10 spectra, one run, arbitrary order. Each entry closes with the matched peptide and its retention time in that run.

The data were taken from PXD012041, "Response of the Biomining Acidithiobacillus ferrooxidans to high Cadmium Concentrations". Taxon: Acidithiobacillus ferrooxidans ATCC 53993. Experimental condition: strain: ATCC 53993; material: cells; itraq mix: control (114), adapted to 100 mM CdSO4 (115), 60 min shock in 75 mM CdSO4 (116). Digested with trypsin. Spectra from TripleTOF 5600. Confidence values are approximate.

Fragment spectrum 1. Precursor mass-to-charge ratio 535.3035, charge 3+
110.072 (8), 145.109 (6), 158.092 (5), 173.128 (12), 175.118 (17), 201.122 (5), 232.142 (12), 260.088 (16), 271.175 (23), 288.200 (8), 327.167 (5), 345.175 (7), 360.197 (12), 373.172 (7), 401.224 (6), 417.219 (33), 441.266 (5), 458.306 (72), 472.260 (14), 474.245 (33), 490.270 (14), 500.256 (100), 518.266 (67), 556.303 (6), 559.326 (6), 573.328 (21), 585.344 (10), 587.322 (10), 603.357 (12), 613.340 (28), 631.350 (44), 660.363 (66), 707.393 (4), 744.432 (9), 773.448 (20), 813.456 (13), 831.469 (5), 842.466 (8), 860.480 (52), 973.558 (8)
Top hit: (+144.10)-SQGTIISLSDGILR (prob. 99%)
Labelled peaks: 145.109 is cleaved tag; 158.092 is y1-NH3; 173.128 is internal IS-CO; 175.118 is y1; 201.122 is internal IS; 232.142 is b1; 260.088 is internal SDG; 271.175 is y2-NH3; 288.200 is y2; 360.197 is b2; 373.172 is internal LSDG; 417.219 is b3; 458.306 is y4; 490.270 is a4; 500.256 is b4-H2O; 518.266 is b4; 556.303 is y5-NH3; 573.328 is y5; 585.344 is y11-H2O^2+; 603.357 is a5; 613.340 is b5-H2O; 631.350 is b5; 660.363 is y6; 744.432 is b6; 773.448 is y7; 813.456 is b7-H2O; 831.469 is b7; 842.466 is y8-H2O; 860.480 is y8; 973.558 is y9
tR = 119.1 min

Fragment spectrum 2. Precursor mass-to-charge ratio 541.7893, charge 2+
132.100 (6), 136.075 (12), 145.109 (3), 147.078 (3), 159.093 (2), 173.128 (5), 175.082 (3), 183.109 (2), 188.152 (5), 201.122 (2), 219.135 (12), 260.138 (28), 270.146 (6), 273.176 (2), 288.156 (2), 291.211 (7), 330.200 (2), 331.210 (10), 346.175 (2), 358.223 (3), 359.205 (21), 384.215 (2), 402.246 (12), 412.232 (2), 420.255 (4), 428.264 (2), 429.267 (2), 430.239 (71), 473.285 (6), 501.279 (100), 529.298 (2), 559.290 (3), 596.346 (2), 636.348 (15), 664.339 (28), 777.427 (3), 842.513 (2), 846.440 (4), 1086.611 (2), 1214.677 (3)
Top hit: (+144.10)-DVAAYLSSL (prob. 99%)
Labelled peaks: 132.100 is y1; 136.075 is Y immonium; 145.109 is cleaved tag; 201.122 is y2-H2O; 219.135 is y2; 260.138 is b1; 288.156 is y3-H2O; 331.210 is a2; 359.205 is b2; 402.246 is a3; 412.232 is b3-H2O; 430.239 is b3; 473.285 is a4; 501.279 is b4; 636.348 is a5; 664.339 is b5; 777.427 is b6; 846.440 is b7-H2O
tR = 129.4 min

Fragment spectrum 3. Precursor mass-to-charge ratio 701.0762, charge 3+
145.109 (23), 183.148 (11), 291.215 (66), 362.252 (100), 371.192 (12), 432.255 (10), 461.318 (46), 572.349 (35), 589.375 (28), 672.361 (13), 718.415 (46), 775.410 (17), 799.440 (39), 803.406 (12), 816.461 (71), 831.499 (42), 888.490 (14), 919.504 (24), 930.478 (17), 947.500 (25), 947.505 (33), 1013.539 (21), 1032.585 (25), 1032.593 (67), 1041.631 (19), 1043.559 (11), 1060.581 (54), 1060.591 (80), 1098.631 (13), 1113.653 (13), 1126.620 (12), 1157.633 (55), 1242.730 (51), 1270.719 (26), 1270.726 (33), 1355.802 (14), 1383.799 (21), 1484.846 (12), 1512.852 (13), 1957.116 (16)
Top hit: (+144.10)-ISSIRDMLPILEQVAK(+144.10) (prob. 99%)
Labelled peaks: 145.109 is cleaved tag; 291.215 is y1; 362.252 is y2; 371.192 is internal LEQ; 432.255 is b3; 461.318 is y3; 572.349 is y4-NH3; 589.375 is y4; 718.415 is y5; 799.440 is b6-NH3; 816.461 is b6; 831.499 is y6; 930.478 is b7-NH3; 947.505 is b7; 1032.593 is a8; 1041.631 is y8; 1043.559 is b8-NH3; 1060.591 is b8; 1157.633 is b9; 1242.730 is a10; 1270.726 is b10; 1383.799 is b11; 1484.846 is a12; 1512.852 is b12
tR = 154.9 min

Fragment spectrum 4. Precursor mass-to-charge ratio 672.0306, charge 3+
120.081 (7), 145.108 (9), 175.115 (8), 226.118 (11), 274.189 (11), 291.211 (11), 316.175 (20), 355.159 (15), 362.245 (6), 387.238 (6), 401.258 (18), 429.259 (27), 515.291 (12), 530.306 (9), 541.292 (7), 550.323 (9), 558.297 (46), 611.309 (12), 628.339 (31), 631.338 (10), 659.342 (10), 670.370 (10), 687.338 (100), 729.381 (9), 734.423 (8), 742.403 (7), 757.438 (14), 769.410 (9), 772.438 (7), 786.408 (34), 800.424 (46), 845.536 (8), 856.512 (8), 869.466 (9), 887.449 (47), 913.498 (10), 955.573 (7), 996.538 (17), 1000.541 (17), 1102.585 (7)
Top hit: (+144.10)-GNLEEILTITGTPQEVR (prob. 99%)
Labelled peaks: 145.108 is cleaved tag; 226.118 is internal PQ; 274.189 is y2; 316.175 is b2; 355.159 is internal PQE; 401.258 is a3; 429.259 is b3; 530.306 is a4; 558.297 is b4; 611.309 is y5-NH3; 628.339 is y5; 659.342 is a5; 687.338 is b5; 729.381 is y6; 786.408 is y7; 800.424 is b6; 887.449 is y8; 913.498 is b7; 996.538 is b8-H2O; 1000.541 is y9
tR = 128.5 min

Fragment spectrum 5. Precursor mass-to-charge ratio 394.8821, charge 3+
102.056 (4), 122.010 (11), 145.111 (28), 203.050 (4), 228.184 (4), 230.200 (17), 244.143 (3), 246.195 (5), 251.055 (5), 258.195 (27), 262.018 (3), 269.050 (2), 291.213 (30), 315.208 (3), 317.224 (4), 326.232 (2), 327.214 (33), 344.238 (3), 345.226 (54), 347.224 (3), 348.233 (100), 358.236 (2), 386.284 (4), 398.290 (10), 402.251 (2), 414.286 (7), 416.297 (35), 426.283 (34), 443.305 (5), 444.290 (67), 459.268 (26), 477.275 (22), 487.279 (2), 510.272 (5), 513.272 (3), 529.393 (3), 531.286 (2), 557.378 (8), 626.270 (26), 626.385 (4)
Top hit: (+144.10)-ISVIC(+45.99)EGK(+144.10) (prob. 99%)
Labelled peaks: 102.056 is E immonium; 230.200 is a1; 258.195 is b1; 291.213 is y1; 317.224 is a2; 327.214 is b2-H2O; 345.226 is b2; 348.233 is y2; 416.297 is a3; 426.283 is b3-H2O; 444.290 is b3; 459.268 is y3-H2O; 477.275 is y3; 557.378 is b4; 626.270 is y4
tR = 85.0 min

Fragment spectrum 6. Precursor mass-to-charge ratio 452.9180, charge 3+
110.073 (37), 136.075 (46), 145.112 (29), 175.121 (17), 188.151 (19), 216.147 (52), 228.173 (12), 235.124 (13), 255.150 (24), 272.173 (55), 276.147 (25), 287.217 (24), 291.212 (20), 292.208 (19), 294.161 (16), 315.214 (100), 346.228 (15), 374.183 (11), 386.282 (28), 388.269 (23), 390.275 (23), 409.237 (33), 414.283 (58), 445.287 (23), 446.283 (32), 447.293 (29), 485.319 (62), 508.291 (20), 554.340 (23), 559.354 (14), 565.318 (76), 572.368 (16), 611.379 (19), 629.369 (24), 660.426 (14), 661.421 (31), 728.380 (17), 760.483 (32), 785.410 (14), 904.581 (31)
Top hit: (+144.10)-AVVASGYGVHPR (prob. 99%)
Labelled peaks: 110.073 is H immonium; 136.075 is Y immonium; 175.121 is y1; 188.151 is a1; 216.147 is b1; 272.173 is y2; 287.217 is a2; 315.214 is b2; 386.282 is a3; 409.237 is y3; 414.283 is b3; 485.319 is b4; 508.291 is y4; 554.340 is b5-H2O; 565.318 is y5; 629.369 is b6; 728.380 is y6; 785.410 is y7
tR = 43.1 min

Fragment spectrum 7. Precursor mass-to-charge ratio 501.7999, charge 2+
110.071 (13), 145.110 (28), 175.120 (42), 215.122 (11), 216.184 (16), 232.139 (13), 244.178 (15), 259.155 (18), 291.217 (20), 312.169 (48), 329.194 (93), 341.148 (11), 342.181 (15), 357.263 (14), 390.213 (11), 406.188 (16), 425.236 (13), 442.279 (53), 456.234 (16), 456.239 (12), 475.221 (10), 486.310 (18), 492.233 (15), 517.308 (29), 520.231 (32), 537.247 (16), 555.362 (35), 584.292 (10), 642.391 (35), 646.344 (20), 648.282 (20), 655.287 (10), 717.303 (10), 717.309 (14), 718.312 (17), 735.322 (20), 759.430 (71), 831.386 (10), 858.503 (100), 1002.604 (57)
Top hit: (+144.10)-VIEQTIR (prob. 98%)
Labelled peaks: 145.110 is cleaved tag; 175.120 is y1; 216.184 is a1; 244.178 is b1; 259.155 is y4^2+; 357.263 is b2; 486.310 is b3; 517.308 is y4; 646.344 is y5; 759.430 is y6; 1002.604 is precursor
tR = 45.5 min

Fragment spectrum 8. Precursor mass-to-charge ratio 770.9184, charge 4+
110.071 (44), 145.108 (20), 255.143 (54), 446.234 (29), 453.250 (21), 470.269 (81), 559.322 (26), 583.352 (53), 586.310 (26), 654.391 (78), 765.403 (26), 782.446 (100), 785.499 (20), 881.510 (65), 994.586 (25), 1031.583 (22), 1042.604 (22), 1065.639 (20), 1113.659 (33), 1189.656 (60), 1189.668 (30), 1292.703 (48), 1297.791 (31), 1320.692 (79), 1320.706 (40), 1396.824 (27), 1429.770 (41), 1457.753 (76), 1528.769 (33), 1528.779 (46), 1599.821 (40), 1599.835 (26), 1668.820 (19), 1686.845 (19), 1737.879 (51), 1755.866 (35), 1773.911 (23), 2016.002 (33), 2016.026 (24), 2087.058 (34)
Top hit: (+144.10)-ATELAK(+144.10)ETGMHAASSLEALVQALPTPR (prob. 99%)
Labelled peaks: 110.071 is H immonium; 145.108 is cleaved tag; 255.143 is y2-NH3; 446.234 is b3; 453.250 is y4-NH3; 470.269 is y4; 559.322 is b4; 583.352 is y5; 654.391 is y6; 782.446 is y7; 881.510 is y8; 994.586 is y9; 1031.583 is b7; 1065.639 is y10; 1189.668 is b9; 1292.703 is a10; 1320.706 is b10; 1429.770 is a11; 1457.753 is b11; 1528.779 is b12; 1599.835 is b13; 1668.820 is b14-H2O; 1686.845 is b14; 1755.866 is b15-H2O; 1773.911 is b15; 2016.026 is b17; 2087.058 is b18
tR = 163.4 min

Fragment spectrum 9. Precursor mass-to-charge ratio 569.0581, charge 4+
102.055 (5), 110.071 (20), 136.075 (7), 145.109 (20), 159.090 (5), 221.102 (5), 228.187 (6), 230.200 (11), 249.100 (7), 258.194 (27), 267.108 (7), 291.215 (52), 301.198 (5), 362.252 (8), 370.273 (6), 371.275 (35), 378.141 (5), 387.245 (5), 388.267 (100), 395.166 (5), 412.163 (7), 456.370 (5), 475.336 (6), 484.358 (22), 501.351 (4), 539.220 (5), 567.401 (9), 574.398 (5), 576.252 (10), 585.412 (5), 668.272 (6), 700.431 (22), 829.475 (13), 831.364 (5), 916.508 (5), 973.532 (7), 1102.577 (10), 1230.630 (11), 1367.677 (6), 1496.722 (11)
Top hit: (+144.10)-LIITDESGEQHEYLIPK(+144.10) (prob. 99%)
Labelled peaks: 102.055 is E immonium; 110.071 is H immonium; 136.075 is Y immonium; 145.109 is cleaved tag; 230.200 is a1; 249.100 is internal HE-H2O; 258.194 is b1; 267.108 is internal HE; 291.215 is y1; 371.275 is b2; 388.267 is y2; 395.166 is internal EQH; 456.370 is a3; 484.358 is b3; 501.351 is y3; 567.401 is b4-H2O; 585.412 is b4; 700.431 is b5; 829.475 is b6; 916.508 is b7; 973.532 is b8; 1102.577 is b9; 1230.630 is b10; 1367.677 is b11; 1496.722 is b12
tR = 104.8 min

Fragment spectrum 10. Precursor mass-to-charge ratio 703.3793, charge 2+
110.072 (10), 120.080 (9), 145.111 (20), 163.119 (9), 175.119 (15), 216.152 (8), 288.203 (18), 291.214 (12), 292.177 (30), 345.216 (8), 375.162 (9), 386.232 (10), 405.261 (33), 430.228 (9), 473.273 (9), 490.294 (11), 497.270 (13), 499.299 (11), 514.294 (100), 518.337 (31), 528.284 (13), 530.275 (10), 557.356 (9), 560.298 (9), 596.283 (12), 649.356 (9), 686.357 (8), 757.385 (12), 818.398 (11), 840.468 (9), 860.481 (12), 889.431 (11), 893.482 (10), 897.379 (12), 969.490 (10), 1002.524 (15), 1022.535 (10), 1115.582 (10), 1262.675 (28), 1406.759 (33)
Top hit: (+144.10)-FILMAGDPELR (prob. 99%)
Labelled peaks: 120.080 is F immonium; 145.111 is cleaved tag; 175.119 is y1; 288.203 is y2; 292.177 is b1; 405.261 is b2; 497.270 is y4-NH3; 514.294 is y4; 518.337 is b3; 686.357 is y6; 757.385 is y7
tR = 115.8 min